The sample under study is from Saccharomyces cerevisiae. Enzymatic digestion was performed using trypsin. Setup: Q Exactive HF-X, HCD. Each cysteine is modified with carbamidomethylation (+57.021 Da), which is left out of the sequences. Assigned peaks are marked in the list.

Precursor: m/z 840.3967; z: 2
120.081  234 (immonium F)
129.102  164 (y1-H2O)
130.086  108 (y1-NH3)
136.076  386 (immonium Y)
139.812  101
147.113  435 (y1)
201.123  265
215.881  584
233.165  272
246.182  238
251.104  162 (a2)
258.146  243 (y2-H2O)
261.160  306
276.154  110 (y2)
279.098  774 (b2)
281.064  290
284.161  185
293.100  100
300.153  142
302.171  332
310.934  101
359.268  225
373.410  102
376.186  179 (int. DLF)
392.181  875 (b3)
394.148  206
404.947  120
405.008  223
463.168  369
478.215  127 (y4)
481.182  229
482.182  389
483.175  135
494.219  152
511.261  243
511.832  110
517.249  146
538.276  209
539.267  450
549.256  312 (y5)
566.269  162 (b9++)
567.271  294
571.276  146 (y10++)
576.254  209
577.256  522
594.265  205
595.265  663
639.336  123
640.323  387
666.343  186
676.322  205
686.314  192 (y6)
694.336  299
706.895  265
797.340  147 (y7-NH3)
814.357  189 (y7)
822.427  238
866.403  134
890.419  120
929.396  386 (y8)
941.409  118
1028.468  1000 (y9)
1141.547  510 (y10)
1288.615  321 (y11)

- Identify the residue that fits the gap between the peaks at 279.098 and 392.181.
  The spacing comes out at 113.083. That corresponds to leucine or isoleucine (L/I), residue mass 113.084.

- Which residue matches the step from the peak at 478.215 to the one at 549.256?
  Measured gap 71.041 versus residue mass 71.037: a match to alanine (A).

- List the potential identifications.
  YDLFIVDQHASDEK
Confidence: very high, 99%

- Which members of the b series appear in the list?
  b2, b3 and b9.

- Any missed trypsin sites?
  No site was missed.

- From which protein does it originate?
  DNA mismatch repair protein PMS1 (PMS1, P14242), residues 695 to 708.

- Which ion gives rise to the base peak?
  m/z 1028.468 = y9; the last 9 residues (VDQHASDEK), charge 1+.